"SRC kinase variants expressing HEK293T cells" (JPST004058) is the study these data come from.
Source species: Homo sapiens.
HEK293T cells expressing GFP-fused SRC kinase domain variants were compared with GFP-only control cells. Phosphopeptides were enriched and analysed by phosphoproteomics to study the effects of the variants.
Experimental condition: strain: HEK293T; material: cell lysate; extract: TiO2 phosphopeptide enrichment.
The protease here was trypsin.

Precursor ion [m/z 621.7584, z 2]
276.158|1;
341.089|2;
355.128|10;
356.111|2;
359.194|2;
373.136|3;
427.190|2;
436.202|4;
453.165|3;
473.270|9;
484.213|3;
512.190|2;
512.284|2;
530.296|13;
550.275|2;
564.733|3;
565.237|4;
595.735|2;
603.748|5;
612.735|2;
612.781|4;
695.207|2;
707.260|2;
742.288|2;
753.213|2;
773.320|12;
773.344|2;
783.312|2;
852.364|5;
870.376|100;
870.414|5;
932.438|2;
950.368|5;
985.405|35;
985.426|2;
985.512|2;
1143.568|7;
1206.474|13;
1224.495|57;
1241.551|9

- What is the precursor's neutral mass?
  1241.502 Da, where the mass equals 2 times (m/z − 1.00728).

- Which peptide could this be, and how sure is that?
  QEDPY[Phospho]GPQTK [near certain, 99%]

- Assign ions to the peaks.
  473.270: y4, 530.296: y5, 773.320: y6, 870.376: y7, 985.405: y8, 373.136: b3, 359.194: y3-NH3, 512.284: y5-H2O, 852.364: y7-H2O, 355.128: b3-H2O, 356.111: b3-NH3, 453.165: b4-NH3, 695.207: b5-H2O, 753.213: b6-NH3, 341.089: internal PY[Phospho]